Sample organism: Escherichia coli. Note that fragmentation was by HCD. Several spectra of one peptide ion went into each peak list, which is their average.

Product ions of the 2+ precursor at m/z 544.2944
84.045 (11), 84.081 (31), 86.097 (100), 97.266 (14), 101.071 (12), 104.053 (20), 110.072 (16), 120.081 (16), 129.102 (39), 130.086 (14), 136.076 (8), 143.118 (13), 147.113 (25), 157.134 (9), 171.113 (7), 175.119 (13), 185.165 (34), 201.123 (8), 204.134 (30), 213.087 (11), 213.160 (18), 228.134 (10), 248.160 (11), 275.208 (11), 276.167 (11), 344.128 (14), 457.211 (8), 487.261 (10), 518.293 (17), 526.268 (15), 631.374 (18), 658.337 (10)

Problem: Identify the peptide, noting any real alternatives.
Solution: Q(pyro)TMLINEKK [99%]

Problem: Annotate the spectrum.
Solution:
| m/z | ion |
|---|---|
| 84.045 | a1 |
| 84.081 | imm K-NH3 |
| 86.097 | imm L/I |
| 104.053 | imm M |
| 129.102 | y1-H2O |
| 130.086 | y1-NH3 |
| 147.113 | y1 |
| 213.087 | b2 |
| 228.134 | internal-IN |
| 275.208 | y2 |
| 344.128 | b3 |
| 457.211 | b4 |
| 518.293 | y4 |
| 631.374 | y5 |

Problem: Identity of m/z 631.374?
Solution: That peak, m/z 631.374, is y5: the last 5 residues (INEKK), charge 1+.

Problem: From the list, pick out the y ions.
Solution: y1, y2, y4 and y5.